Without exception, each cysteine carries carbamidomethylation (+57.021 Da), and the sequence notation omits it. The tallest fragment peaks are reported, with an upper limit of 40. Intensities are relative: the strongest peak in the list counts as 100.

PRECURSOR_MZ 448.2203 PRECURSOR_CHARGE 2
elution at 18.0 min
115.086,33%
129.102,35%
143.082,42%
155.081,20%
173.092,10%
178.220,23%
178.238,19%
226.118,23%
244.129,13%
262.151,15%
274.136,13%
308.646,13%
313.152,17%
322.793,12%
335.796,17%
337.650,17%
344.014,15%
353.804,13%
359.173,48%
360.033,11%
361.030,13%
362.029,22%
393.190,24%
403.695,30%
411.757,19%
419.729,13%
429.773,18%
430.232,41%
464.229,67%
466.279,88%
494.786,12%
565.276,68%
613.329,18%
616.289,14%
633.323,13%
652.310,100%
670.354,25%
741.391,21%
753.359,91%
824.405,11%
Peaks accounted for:
* 262.151 = y2 +SR
* 393.190 = y3 +M
* 464.229 = y4 +A
* 565.276 = y5 +T
* 652.310 = y6 +S
* 753.359 = y7 +T
* 824.405 = y8 +A
* 143.082 = b2 +AA
* 244.129 = b3 +T
* 274.136 = y5-18^2
* 403.695 = y8-18^2
* 226.118 = b3-18
* 313.152 = b4-18
* 115.086 = a2
* 155.081 = internal AT-18
* 173.092 = internal AT
Putative peptide: AATSTAMSR (99%)
Theoretical neutral mass: 894.4229 Da
Error: +3.5 ppm
Matched intensity: 52%
Bond coverage: 7 of 8
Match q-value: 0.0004
Termini: one end was not made by the enzyme
Stretches of unproven order: S8-R9

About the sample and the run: Proteolysis was carried out with trypsin. Acquisition details: instrument Orbitrap Fusion Lumos, fragmentation HCD.